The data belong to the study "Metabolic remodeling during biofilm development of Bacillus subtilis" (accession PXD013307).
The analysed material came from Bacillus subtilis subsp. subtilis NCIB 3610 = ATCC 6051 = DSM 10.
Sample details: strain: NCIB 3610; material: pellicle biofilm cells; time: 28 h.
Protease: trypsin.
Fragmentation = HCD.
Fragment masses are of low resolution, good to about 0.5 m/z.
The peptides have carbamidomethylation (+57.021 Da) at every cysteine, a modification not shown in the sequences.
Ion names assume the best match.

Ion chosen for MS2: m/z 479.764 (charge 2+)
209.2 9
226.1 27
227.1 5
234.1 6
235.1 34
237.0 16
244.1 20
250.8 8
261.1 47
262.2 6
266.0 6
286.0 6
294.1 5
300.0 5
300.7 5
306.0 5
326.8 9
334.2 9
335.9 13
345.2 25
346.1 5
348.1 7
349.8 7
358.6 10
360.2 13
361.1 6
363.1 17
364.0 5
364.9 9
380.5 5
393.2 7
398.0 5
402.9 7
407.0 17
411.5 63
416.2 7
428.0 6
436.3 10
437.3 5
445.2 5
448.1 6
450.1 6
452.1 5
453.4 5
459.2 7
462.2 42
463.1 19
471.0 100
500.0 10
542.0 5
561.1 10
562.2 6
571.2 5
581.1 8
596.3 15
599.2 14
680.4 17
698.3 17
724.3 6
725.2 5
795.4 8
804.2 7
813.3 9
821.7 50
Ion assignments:
m/z 261.1: y2
m/z 360.2: y3
m/z 459.2: y4
m/z 596.3: y5
m/z 724.3: y6
m/z 411.5: y7²⁺
m/z 235.1: b2
m/z 363.1: b3
m/z 500.0: b4
m/z 250.8: b4²⁺
m/z 599.2: b5
m/z 698.3: b6
m/z 244.1: y2-NH3
m/z 345.2: b3-H2O
m/z 571.2: a5
m/z 471.0: precursor-H2O²⁺
m/z 364.0: b3 13C
Possible peptides:
#1 HPQHVVNK	99%
Molecular formula: C42H67N15O11; Intensity explained: 47%; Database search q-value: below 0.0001; Precursor neutral mass: 957.513 Da; Stretches of unproven order: N7-K8